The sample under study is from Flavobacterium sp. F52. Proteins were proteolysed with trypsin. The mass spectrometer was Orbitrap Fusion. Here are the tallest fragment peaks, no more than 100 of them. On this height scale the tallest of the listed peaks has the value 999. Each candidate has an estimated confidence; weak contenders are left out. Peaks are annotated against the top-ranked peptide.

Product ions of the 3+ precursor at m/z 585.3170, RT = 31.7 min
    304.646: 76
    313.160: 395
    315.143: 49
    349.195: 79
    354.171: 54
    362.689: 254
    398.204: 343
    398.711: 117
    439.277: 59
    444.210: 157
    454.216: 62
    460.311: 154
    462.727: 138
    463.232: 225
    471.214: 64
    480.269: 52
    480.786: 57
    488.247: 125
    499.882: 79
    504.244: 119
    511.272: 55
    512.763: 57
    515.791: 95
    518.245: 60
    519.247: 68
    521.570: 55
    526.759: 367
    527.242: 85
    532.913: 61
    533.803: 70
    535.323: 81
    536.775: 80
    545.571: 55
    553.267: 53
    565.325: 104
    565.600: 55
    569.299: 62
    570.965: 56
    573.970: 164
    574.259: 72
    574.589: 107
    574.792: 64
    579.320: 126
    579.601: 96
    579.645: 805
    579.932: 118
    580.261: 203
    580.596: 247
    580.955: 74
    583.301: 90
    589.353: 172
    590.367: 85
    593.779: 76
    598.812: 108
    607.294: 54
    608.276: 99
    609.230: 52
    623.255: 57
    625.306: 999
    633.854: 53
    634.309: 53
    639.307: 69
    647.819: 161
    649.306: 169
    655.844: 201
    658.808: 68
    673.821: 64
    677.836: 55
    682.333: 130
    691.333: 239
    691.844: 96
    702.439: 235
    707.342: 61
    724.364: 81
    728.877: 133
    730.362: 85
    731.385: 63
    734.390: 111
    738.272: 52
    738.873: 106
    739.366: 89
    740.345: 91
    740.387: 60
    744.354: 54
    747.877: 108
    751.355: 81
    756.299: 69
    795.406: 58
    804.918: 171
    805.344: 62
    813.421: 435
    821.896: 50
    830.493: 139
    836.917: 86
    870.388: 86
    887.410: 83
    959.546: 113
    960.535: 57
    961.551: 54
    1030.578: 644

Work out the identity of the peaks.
{"b(6)-NH3²⁺": 304.646, "b(6)²⁺": 313.160, "b(7)-NH3²⁺": 354.171, "b(7)²⁺": 362.689, "b(8)²⁺": 398.204, "b(9)-NH3²⁺": 454.216, "y(4)": 460.311, "b(9)²⁺": 462.727, "b(5)-NH3": 471.214, "y(8)²⁺": 480.269, "b(5)": 488.247, "y(9)²⁺": 515.791, "b(10)-NH3²⁺": 518.245, "b(10)²⁺": 526.759, "y(10)²⁺": 565.325, "b(11)-NH3²⁺": 574.792, "precursor-H2O³⁺": 579.320, "precursor-NH3³⁺": 579.645, "b(11)²⁺": 583.301, "y(5)": 589.353, "b(6)-H2O": 607.294, "b(6)-NH3": 608.276, "b(6)": 625.306, "y(11)²⁺": 633.854, "b(12)-NH3²⁺": 639.307, "b(12)²⁺": 647.819, "b(13)-H2O²⁺": 682.333, "b(13)²⁺": 691.333, "y(6)": 702.439, "b(7)-NH3": 707.342, "b(7)": 724.364, "y(13)²⁺": 734.390, "b(14)-H2O²⁺": 738.873, "b(14)-NH3²⁺": 739.366, "b(14)²⁺": 747.877, "b(8)": 795.406, "y(15)-NH3²⁺": 804.918, "y(15)²⁺": 813.421, "y(7)": 830.493, "y(8)": 959.546, "y(9)": 1030.578}

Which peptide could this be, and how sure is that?
KGTSNHVAEQLESLIK (confident, 99%)